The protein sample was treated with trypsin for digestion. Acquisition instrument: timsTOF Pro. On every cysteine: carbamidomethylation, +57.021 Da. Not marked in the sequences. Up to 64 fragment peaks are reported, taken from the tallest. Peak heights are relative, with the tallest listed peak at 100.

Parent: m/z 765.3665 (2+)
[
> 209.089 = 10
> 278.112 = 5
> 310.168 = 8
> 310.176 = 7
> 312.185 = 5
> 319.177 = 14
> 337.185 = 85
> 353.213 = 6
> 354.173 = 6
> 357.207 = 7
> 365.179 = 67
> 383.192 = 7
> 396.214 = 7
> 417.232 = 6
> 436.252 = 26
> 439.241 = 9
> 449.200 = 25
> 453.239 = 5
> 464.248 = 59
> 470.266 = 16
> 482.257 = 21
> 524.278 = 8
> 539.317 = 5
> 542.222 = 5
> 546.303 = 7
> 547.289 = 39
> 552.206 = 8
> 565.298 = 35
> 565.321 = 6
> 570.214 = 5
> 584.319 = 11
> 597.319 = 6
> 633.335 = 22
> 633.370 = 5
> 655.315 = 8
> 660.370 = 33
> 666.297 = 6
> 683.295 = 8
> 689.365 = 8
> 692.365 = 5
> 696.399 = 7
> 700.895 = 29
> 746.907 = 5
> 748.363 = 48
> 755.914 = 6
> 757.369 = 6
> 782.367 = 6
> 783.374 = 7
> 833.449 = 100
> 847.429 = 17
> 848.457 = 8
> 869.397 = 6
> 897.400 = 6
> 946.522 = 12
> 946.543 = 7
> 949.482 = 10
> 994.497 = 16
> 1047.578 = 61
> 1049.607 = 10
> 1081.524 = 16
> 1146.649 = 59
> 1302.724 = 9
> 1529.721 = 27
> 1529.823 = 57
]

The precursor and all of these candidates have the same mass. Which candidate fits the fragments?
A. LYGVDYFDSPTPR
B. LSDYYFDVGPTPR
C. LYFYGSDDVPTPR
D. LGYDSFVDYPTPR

The answer is LGYDSFVDYPTPR, option D. b and y ions with a match: 1 for A, 1 for B, 1 for C and 10 for D.

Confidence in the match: 0.99
Labelled peaks:
b(4)	449.200
y(4)-NH3	453.239
y(4)	470.266
y(5)	633.335
b(6)	683.295
y(6)	748.363
b(7)	782.367
y(7)	847.429
a(8)	869.397
b(8)	897.400
y(8)	994.497
y(9)	1081.524
precursor	1529.721
Apparently also in the isolation window: EPGVVTLPQGLQYK (2+, m/z 764.92): y(2) 310.176, b(4) 383.192, b(5) 482.257, y(7) 833.449, y(9) 1047.578, y(10) 1146.649